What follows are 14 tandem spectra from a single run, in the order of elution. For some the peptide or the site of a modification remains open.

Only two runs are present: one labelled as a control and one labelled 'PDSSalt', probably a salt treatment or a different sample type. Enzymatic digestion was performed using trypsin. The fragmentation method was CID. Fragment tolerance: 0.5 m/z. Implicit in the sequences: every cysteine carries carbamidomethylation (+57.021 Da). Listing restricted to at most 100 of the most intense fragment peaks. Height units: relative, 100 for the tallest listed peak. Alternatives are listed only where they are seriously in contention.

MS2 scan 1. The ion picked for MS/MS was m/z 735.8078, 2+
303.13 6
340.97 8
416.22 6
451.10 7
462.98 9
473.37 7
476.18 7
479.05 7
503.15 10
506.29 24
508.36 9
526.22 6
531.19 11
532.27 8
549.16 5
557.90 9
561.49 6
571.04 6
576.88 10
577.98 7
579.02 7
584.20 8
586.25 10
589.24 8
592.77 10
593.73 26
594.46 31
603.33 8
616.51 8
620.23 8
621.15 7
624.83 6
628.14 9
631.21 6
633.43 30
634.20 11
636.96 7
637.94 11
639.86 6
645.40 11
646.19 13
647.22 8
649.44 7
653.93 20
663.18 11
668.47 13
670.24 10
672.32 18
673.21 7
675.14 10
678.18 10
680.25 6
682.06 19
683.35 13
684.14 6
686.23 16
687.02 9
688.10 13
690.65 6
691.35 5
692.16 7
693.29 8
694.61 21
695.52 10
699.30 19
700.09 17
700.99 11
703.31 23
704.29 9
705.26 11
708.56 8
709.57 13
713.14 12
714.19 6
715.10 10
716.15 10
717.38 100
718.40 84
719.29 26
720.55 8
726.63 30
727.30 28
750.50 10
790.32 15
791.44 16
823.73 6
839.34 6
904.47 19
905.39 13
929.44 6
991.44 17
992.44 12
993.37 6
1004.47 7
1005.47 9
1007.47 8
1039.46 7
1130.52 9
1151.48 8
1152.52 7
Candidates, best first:
#1 GFNCSNSGDDLQR with an M+1 precursor	probable, 90%
Explained peaks:
* 303.13 = y2
* 416.22 = y3
* 531.19 = y4
* 646.19 = y5
* 703.31 = y6
* 790.32 = y7
* 904.47 = y8
* 991.44 = y9
* 1151.48 = y10
* 633.43 = y11(2+)
* 479.05 = b4
* 680.25 = b6
* 549.16 = b5-NH3
* 663.18 = b6-NH3
* 451.10 = a4
* 704.29 = y6 13C
* 905.39 = y8 13C
* 992.44 = y9 13C
* 1152.52 = y10 13C

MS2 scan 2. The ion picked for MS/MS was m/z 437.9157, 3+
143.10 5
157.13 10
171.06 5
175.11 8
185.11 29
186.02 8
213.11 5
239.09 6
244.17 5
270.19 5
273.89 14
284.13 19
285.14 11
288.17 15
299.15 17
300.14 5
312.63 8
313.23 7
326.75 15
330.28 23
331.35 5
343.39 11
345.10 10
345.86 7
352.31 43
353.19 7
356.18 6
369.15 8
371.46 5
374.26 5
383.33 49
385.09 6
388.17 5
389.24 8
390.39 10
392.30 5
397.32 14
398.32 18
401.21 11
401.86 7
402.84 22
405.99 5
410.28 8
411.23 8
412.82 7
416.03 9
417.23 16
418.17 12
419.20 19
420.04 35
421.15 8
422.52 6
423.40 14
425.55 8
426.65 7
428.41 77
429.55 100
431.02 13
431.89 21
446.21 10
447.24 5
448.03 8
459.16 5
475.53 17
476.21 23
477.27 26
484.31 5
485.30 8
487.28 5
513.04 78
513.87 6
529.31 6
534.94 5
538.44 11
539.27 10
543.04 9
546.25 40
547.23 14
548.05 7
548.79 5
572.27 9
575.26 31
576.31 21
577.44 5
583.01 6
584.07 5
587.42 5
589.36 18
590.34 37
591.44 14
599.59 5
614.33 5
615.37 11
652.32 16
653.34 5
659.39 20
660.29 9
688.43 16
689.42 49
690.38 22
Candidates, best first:
#1 SKEPPLLEEIR with an M+1 precursor	secure, 99%
Explained peaks:
* 175.11 = y1
* 288.17 = y2
* 417.23 = y3
* 546.25 = y4
* 659.39 = y5
* 330.28 = y5(2+)
* 345.10 = b3
* 652.32 = b6
* 326.75 = b6(2+)
* 383.33 = b7(2+)
* 157.13 = y1-H2O
* 431.89 = prec-H2O(3+)
* 547.23 = y4 13C
* 653.34 = b6 13C
* 660.29 = y5 13C

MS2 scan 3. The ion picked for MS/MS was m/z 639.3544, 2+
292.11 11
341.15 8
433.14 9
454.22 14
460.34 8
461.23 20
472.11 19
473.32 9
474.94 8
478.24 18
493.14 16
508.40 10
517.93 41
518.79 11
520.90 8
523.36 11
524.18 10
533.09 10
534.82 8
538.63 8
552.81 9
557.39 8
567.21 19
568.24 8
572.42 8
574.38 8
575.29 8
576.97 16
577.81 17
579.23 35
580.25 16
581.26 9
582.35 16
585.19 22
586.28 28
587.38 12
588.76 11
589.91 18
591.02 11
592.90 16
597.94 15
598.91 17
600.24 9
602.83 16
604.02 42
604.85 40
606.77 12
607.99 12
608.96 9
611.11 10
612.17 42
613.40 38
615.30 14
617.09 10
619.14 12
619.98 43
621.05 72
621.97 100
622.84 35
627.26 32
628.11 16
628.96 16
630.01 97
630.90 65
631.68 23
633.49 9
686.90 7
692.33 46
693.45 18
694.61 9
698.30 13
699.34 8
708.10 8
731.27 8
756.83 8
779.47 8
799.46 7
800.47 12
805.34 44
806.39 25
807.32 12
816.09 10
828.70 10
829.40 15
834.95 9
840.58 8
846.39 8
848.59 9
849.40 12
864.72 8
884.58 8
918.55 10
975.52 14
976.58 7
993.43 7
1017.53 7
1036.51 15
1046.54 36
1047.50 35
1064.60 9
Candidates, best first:
#1 TEAGLILTETTK with an M+1 precursor	secure, 99%
Explained peaks:
* 478.24 = y4
* 579.23 = y5
* 692.33 = y6
* 805.34 = y7
* 918.55 = y8
* 975.52 = y9
* 1046.54 = y10
* 472.11 = b5
* 585.19 = b6
* 698.30 = b7
* 799.46 = b8
* 341.15 = b4-H2O
* 454.22 = b5-H2O
* 567.21 = b6-H2O
* 630.01 = prec-H2O(2+)
* 568.24 = b6-H2O 13C
* 580.25 = y5 13C
* 693.45 = y6 13C
* 806.39 = y7 13C
* 976.58 = y9 13C

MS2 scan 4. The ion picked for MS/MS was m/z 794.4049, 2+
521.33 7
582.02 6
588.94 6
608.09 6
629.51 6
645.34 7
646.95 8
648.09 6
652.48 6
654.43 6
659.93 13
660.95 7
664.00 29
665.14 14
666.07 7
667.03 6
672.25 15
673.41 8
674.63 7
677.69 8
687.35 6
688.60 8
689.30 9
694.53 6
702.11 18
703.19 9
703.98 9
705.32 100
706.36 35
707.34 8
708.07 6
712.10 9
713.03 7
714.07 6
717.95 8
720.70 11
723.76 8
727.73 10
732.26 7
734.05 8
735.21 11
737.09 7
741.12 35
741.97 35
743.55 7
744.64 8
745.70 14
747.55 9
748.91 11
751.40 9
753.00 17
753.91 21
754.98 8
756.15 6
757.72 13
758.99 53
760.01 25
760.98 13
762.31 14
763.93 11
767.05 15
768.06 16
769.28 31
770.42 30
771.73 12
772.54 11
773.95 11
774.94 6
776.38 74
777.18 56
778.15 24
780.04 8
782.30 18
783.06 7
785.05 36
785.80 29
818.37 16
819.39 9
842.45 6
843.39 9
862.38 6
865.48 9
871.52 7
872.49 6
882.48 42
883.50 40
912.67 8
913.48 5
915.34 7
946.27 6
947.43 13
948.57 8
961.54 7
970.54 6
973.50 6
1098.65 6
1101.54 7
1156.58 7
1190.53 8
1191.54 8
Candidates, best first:
#1 AIVLDQELPSSSDGR with an M+1 precursor	secure, 99%
Explained peaks:
* 521.33 = y5
* 705.32 = y7
* 818.37 = y8
* 947.43 = y9
* 1190.53 = y11
* 702.11 = y13(2+)
* 769.28 = b7
* 882.48 = b8
* 687.35 = y7-H2O
* 751.40 = b7-H2O
* 865.48 = b8-NH3
* 961.54 = b9-H2O
* 785.05 = prec-H2O(2+)
* 706.36 = y7 13C
* 819.39 = y8 13C
* 948.57 = y9 13C
* 1191.54 = y11 13C

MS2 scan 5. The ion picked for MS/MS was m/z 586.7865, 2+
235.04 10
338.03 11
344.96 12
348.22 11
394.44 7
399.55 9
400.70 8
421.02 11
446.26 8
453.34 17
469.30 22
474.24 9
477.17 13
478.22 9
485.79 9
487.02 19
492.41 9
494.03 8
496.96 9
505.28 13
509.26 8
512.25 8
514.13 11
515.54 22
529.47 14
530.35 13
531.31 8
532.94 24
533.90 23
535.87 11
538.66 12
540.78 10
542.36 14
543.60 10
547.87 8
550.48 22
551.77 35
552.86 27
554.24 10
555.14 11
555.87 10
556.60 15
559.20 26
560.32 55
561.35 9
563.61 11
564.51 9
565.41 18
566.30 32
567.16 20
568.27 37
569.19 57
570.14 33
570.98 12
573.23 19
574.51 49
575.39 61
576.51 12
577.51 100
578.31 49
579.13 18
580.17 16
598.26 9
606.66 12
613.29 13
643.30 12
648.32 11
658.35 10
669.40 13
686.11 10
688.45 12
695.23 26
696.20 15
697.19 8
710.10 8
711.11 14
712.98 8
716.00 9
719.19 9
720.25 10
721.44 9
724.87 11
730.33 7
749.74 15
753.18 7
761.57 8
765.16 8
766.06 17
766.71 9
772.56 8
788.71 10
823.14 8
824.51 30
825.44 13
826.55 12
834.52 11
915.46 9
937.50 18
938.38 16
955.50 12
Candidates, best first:
#1 AYLEELDYR with an M+1 precursor	secure, 99%
Explained peaks:
* 338.03 = y2
* 453.34 = y3
* 566.30 = y4
* 695.23 = y5
* 824.51 = y6
* 937.50 = y7
* 235.04 = b2
* 348.22 = b3
* 477.17 = b4
* 834.52 = b7
* 577.51 = prec-H2O(2+)
* 696.20 = y5 13C
* 825.44 = y6 13C

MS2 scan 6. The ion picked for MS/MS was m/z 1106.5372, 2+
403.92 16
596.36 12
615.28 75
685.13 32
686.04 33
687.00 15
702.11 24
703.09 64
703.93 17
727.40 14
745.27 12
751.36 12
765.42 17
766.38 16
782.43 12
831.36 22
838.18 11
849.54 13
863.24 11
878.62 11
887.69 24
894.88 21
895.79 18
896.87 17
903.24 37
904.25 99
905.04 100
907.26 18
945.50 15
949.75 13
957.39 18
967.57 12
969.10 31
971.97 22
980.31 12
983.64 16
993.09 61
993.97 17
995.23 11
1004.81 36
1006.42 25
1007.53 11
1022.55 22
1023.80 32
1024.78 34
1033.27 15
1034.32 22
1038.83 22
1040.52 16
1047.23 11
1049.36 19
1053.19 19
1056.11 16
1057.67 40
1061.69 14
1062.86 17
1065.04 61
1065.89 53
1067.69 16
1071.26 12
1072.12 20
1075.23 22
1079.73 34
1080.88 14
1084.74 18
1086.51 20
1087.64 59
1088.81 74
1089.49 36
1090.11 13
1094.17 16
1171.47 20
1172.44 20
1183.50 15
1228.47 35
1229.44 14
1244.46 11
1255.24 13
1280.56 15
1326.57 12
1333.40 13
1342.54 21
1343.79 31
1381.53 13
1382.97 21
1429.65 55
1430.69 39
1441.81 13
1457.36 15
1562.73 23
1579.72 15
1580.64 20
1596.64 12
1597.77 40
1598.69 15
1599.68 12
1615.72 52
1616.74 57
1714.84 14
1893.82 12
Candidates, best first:
#1 LLGNVVWSNGPENSEPAEGNK with an M+1 precursor	secure, 99%
Explained peaks:
* 615.28 = y6
* 831.36 = y8
* 945.50 = y9
* 1171.47 = y11
* 1228.47 = y12
* 1342.54 = y13
* 1429.65 = y14
* 1615.72 = y15
* 1714.84 = y16
* 993.09 = y19(2+)
* 596.36 = b6
* 782.43 = b7
* 983.64 = b9
* 1040.52 = b10
* 1596.64 = b15
* 1893.82 = b18
* 727.40 = y7-NH3
* 765.42 = b7-NH3
* 1022.55 = b10-H2O
* 1579.72 = b15-NH3
* 1229.44 = y12 13C
* 1430.69 = y14 13C
* 1616.74 = y15 13C

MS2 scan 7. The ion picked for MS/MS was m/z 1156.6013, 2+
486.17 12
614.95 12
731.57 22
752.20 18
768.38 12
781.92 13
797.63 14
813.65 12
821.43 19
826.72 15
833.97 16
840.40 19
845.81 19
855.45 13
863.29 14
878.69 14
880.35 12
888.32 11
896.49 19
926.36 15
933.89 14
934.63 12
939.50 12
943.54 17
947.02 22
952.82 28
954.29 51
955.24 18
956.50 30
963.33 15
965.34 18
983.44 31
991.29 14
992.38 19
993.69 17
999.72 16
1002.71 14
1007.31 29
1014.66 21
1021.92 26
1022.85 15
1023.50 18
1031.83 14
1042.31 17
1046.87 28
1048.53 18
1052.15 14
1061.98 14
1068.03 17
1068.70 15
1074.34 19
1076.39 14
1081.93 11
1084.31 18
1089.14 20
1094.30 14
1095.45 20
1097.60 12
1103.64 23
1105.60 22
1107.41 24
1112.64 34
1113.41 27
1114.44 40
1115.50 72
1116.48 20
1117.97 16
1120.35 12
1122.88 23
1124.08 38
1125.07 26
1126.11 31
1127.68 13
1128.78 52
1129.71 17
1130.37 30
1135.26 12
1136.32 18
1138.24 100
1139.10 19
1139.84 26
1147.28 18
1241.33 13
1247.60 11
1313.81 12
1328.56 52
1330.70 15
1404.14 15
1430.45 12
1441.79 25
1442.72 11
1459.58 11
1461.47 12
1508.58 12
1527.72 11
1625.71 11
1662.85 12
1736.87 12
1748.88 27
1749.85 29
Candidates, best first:
#1 YGTGAISGYLSQDNVQVGGVVVK with an M+1 precursor	favoured, 65%
#2 anything else	outside chance, 35%
Explained peaks:
* 1328.56 = y13
* 1441.79 = y14
* 1748.88 = y17
* 983.44 = b10
* 768.38 = y8-NH3
* 1508.58 = b15-H2O
* 1147.28 = prec-H2O(2+)
* 1442.72 = y14 13C
* 1749.85 = y17 13C

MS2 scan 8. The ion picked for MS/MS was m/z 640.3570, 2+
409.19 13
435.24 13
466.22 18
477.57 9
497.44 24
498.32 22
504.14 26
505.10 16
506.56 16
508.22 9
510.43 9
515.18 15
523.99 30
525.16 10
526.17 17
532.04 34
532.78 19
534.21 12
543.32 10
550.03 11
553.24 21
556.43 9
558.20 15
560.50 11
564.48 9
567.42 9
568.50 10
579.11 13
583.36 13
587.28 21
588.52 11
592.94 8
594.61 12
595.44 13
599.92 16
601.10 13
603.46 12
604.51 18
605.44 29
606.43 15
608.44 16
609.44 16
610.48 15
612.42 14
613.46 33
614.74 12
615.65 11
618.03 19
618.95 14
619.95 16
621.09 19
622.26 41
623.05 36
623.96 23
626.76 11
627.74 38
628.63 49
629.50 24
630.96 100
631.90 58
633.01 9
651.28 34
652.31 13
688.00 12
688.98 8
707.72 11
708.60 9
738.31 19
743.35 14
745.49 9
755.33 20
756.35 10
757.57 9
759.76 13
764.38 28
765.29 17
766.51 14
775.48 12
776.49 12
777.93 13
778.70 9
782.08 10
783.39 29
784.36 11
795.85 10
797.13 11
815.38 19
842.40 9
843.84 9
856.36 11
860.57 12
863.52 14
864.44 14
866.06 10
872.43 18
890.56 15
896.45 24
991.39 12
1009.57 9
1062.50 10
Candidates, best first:
#1 SSLQVLFDTLR with an M+1 precursor	secure, 99%
Explained peaks:
* 504.14 = y4
* 651.28 = y5
* 764.38 = y6
* 863.52 = y7
* 515.18 = b5
* 775.48 = b7
* 890.56 = b8
* 872.43 = b8-H2O
* 991.39 = b9 or y8
* 630.96 = prec-H2O(2+)
* 652.31 = y5 13C
* 765.29 = y6 13C

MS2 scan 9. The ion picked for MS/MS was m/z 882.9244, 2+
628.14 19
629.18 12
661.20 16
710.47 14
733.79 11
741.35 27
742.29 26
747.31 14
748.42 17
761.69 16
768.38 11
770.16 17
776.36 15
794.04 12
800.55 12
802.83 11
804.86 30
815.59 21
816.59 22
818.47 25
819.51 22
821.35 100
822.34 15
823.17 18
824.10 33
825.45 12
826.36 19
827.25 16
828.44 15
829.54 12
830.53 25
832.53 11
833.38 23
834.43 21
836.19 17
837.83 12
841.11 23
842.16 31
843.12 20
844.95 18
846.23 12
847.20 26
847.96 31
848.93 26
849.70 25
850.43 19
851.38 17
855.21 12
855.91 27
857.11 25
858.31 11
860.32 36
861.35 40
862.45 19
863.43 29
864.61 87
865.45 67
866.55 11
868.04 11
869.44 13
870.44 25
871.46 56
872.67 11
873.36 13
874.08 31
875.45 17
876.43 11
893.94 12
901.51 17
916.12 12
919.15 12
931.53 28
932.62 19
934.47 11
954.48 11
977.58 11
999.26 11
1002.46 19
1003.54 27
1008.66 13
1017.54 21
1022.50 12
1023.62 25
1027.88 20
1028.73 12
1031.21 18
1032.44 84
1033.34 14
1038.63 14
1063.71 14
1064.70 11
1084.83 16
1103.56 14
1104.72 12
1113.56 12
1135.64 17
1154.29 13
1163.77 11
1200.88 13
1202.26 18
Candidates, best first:
#1 CEEELTAAIETALGEK with an M+1 precursor	outside chance, 35%
#2 anything else	favoured, 65%
Explained peaks:
* 747.31 = y7
* 860.32 = y8
* 931.53 = y9
* 1002.46 = y10
* 1103.56 = y11
* 661.20 = b5
* 833.38 = b7
* 1017.54 = b9
* 932.62 = y9 13C
* 1104.72 = y11 13C

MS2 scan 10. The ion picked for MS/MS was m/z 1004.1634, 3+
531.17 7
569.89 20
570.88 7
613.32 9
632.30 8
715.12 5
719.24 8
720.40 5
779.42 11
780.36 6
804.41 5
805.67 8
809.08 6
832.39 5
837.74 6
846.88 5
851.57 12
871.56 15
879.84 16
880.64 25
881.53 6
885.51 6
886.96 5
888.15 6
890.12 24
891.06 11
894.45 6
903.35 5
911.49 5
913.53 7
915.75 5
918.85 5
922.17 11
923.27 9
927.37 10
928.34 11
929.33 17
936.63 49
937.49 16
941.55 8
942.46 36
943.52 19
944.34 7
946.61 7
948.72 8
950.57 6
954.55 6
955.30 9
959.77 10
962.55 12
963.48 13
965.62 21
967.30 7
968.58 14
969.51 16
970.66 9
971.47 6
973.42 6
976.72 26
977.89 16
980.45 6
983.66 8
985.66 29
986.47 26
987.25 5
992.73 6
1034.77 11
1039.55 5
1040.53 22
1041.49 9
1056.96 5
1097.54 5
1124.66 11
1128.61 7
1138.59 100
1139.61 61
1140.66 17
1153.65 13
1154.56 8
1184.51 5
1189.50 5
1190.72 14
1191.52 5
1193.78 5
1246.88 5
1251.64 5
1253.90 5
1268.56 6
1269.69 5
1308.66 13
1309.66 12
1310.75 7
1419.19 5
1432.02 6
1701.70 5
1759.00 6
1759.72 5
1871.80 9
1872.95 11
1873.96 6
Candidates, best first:
#1 AIAEGNLNSAVIDCCIGIPVYFTDLQR with an M+1 precursor	probable, 90%
Explained peaks:
* 632.30 = y5
* 779.42 = y6
* 942.46 = y7
* 1041.49 = y8
* 1138.59 = y9
* 569.89 = y9(2+)
* 1251.64 = y10
* 1308.66 = y11
* 871.56 = y14(2+)
* 929.33 = y15(2+)
* 985.66 = y16(2+)
* 941.55 = b10
* 1040.53 = b11
* 1153.65 = b12
* 1268.56 = b13
* 1701.70 = b16
* 851.57 = b16(2+)
* 879.84 = b17(2+)
* 1871.80 = b18
* 936.63 = b18(2+)
* 927.37 = b18-H2O(2+)
* 1034.77 = b20(2+) or y17(2+)
* 780.36 = y6 13C
* 943.52 = y7 13C
* 1139.61 = y9 13C
* 1154.56 = b12 13C
* 1269.69 = b13 13C
* 1309.66 = y11 13C
* 1872.95 = b18 13C

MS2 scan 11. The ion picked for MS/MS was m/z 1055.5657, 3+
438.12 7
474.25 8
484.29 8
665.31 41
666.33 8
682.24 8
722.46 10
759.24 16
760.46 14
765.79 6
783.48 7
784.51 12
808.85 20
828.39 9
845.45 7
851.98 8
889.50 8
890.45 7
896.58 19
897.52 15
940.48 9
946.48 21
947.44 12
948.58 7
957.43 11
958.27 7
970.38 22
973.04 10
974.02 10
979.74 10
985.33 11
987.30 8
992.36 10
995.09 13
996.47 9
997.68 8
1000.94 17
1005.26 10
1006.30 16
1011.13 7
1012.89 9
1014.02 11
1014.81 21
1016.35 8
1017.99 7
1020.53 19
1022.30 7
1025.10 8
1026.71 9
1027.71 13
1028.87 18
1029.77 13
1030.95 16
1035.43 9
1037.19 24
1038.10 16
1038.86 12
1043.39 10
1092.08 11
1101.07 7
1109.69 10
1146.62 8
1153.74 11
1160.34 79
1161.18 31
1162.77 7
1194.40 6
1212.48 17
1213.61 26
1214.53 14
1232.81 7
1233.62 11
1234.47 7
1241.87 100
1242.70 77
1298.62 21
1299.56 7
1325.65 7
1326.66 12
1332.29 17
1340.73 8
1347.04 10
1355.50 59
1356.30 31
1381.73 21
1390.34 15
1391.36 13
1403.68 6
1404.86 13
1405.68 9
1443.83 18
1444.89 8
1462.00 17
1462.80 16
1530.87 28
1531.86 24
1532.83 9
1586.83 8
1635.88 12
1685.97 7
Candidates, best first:
#1 QLNVNIYPDNLHLVSPLSSLGEFEVPLR with an M+1 precursor	secure, 99%
Explained peaks:
* 484.29 = y4
* 889.50 = y7
* 946.48 = y8
* 1146.62 = y10
* 1233.62 = y11
* 1443.83 = y13
* 722.46 = y13(2+)
* 1530.87 = y14
* 940.48 = y17(2+)
* 1160.34 = y21(2+)
* 1241.87 = y22(2+)
* 1298.62 = y23(2+)
* 1355.50 = y24(2+)
* 1462.00 = y26(2+)
* 1012.89 = y27(3+)
* 682.24 = b6
* 845.45 = b7
* 1109.69 = b20(2+)
* 1340.73 = b24(2+)
* 1390.34 = b25(2+)
* 1232.81 = y22-H2O(2+)
* 438.12 = b4-NH3
* 1403.68 = b12-H2O
* 851.98 = b15-H2O(2+)
* 665.31 = y18(3+) or b6-NH3
* 828.39 = y22(3+) or b7-NH3
* 1404.86 = y25(2+) or b12-NH3
* 947.44 = y8 13C
* 1234.47 = y11 13C
* 1444.89 = y13 13C
* 1531.86 = y14 13C

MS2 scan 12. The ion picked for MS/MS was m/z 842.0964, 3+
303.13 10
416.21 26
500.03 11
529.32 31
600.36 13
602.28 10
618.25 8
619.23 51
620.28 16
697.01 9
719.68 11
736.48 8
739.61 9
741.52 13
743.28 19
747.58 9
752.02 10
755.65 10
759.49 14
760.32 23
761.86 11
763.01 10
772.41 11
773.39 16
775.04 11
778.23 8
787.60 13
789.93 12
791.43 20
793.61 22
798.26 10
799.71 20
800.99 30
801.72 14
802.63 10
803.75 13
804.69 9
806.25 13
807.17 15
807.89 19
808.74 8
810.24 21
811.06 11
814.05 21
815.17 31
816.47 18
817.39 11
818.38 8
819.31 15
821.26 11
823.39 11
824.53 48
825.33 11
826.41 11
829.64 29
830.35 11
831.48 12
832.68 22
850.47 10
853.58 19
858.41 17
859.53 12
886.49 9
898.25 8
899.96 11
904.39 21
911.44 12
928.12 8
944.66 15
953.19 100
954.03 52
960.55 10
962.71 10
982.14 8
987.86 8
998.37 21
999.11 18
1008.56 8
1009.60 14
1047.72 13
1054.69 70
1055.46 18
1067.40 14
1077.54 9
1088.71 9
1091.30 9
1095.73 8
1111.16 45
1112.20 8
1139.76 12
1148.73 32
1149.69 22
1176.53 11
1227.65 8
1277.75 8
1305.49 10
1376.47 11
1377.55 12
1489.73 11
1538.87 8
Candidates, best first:
#1 NLYDLPTSPEFLFQEEALLQR with an M+1 precursor	secure, 99%
Explained peaks:
* 303.13 = y2
* 416.21 = y3
* 529.32 = y4
* 600.36 = y5
* 858.41 = y7
* 761.86 = y12(2+)
* 953.19 = y16(2+)
* 1009.60 = y17(2+)
* 1067.40 = y18(2+)
* 1148.73 = y19(2+)
* 619.23 = b5
* 1277.75 = b11
* 962.71 = b16(2+)
* 1054.69 = b18(2+)
* 1111.16 = b19(2+)
* 602.28 = b5-NH3
* 886.49 = b8-H2O
* 824.53 = b14-H2O(2+)
* 904.39 = b8 or y15(2+)
* 620.28 = b5 13C
* 859.53 = y7 13C

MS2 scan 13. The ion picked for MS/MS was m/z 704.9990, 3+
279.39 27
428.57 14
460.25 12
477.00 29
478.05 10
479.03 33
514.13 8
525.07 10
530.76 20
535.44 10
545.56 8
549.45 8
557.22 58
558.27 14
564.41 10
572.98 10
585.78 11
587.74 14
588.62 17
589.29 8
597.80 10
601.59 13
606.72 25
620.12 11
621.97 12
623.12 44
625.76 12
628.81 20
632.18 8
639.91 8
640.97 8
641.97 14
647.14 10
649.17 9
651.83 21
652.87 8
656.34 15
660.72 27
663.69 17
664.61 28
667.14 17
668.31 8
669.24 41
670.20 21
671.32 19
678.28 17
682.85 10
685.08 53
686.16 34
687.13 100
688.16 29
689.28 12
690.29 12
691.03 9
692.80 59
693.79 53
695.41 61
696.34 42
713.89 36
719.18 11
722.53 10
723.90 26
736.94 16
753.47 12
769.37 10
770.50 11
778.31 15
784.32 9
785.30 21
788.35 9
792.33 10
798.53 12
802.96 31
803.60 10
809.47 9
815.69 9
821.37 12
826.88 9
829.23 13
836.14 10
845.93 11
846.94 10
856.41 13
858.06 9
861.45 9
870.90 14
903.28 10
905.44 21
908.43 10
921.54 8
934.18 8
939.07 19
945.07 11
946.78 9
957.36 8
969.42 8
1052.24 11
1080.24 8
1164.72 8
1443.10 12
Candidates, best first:
#1 ETMDMLAFLGM(ox)ADLPGVER with an M+1 precursor	secure, 99%
Explained peaks:
* 460.25 = y4
* 557.22 = y5
* 785.30 = y7
* 856.41 = y8
* 530.76 = y10(2+)
* 660.72 = y12(2+)
* 477.00 = b4
* 792.33 = b7
* 1052.24 = b9
* 628.81 = b11(2+)
* 778.31 = b14(2+)
* 826.88 = b15(2+)
* 969.42 = b18(2+)
* 478.05 = b4 13C
* 558.27 = y5 13C

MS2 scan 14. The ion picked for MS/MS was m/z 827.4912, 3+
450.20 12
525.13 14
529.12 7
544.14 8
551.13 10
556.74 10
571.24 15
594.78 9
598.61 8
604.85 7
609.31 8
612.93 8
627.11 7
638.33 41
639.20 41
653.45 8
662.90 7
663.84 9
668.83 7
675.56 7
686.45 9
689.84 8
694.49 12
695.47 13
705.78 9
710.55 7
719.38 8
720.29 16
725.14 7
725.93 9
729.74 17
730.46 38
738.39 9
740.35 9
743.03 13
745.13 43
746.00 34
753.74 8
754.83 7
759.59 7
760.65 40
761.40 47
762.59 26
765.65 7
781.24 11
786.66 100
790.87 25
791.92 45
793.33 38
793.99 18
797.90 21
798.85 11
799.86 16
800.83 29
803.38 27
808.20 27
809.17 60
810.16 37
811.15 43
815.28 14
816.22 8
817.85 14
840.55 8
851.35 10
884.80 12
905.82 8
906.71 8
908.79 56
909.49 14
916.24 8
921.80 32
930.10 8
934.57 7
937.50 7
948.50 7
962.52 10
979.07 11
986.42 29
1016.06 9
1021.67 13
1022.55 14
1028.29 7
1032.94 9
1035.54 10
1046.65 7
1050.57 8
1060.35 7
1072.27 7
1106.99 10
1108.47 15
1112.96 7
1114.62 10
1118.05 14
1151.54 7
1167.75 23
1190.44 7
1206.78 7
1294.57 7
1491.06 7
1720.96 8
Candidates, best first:
#1 LGIQLLPLLPISEALFPDVGFVK with an M+1 precursor	probable, 90%
Explained peaks:
* 450.20 = y4
* 761.40 = y7
* 1021.67 = y9
* 921.80 = y17(2+)
* 525.13 = b5
* 638.33 = b6
* 694.49 = b13(2+)
* 786.66 = b15(2+)
* 908.79 = b17(2+)
* 1016.06 = b19(2+)
* 1118.05 = b21(2+)
* 762.59 = y7 13C